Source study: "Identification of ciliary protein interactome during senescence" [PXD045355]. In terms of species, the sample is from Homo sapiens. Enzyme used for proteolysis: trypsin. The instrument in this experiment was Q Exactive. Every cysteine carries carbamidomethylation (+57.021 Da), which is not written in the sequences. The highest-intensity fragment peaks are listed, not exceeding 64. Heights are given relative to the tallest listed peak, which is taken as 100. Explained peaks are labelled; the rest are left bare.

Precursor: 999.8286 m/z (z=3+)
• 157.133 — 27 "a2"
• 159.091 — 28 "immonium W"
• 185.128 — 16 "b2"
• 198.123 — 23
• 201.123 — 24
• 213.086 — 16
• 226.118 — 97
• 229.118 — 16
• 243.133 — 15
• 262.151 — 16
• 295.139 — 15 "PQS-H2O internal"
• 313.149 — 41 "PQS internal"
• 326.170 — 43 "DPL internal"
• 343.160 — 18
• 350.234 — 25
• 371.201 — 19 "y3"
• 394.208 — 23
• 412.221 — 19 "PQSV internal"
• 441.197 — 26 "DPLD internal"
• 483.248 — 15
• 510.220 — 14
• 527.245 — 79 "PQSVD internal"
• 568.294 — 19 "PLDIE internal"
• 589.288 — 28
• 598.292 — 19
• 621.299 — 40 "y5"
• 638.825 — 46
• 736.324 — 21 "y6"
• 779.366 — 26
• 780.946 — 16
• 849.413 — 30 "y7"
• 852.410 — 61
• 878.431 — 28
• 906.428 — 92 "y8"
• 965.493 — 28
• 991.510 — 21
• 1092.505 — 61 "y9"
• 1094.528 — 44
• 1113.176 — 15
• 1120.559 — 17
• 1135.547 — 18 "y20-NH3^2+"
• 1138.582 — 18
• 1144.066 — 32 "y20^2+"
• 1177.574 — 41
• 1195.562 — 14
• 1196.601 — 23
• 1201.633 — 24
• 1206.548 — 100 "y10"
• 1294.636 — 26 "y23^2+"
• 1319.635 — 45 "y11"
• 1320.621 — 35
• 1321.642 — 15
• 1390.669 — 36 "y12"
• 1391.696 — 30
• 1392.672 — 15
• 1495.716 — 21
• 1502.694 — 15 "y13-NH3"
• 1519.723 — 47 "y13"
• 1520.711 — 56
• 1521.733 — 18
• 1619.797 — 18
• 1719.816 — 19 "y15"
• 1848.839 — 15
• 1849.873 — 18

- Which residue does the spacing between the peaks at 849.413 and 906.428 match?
  The gap amounts to 57.015; the matching residue is glycine (G) at residue mass 57.021.

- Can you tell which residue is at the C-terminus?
  Lysine, i.e. K.

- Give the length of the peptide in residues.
  Peptide length = 27 residues.

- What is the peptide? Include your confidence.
  ALPQSVDPLDIETVEAINWGLDSYSHK 99%

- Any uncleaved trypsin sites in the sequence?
  Missed cleavages: none.

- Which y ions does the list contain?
  y3, y5, y6, y7, y8, y9, y10, y11, y12, y13, y15, y20 and y23.

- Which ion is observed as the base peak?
  The peak at m/z 1206.548 comes from y10, that is, the last 10 residues (NWGLDSYSHK), charge 1+.

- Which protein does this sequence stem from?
  FHF complex subunit HOOK interacting protein 2A (FHIP2A, Q5W0V3), residues 319 to 345.